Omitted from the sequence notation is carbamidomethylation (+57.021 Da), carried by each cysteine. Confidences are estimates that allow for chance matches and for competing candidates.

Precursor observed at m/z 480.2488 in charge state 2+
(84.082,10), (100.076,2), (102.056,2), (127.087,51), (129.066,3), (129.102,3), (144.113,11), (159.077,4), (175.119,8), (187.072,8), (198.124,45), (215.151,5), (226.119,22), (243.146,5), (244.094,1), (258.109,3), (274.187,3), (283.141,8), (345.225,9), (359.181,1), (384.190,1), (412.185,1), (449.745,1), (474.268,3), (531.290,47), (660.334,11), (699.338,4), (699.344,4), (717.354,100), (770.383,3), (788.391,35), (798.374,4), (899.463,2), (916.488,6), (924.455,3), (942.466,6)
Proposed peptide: K(carb)AGEGEAVR
Match confidence: fair
Other possibilities: (carb)-KAGEGEAVR, speculative
The fragments leave the site open.
Measured neutral mass: 958.483 Da
Fragment assignments (top candidate): y1 at 175.12; y2 at 274.19; y3 at 345.23; y4 at 474.27; y5 at 531.29; y6 at 660.33; y7 at 717.35; y7^2 at 359.18; y8 at 788.39; b2 at 243.15; y7-H2O at 699.34; y8-H2O at 770.38; b2-NH3 at 226.12; b3-NH3 at 283.14; b4-NH3 at 412.19; b8-H2O^2 at 384.19; a1 at 144.11; a2 at 215.15; int AG at 129.07; int GE-CO at 159.08; int GE at 187.07; int GEG at 244.09; int AGE at 258.11; imm E at 102.06

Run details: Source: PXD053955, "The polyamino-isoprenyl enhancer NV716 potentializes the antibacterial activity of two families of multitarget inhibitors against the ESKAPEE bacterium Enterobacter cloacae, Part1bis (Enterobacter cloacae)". Material from Enterobacter cloacae was analysed. Sample details: strain: ATCC 23355; material: cell lysate; extract: streptavidin enrichment of click-labelled proteins. Protease: trypsin. What were the spectra measured on? Q Exactive Plus. Note that fragments of known charge are reported as if singly charged.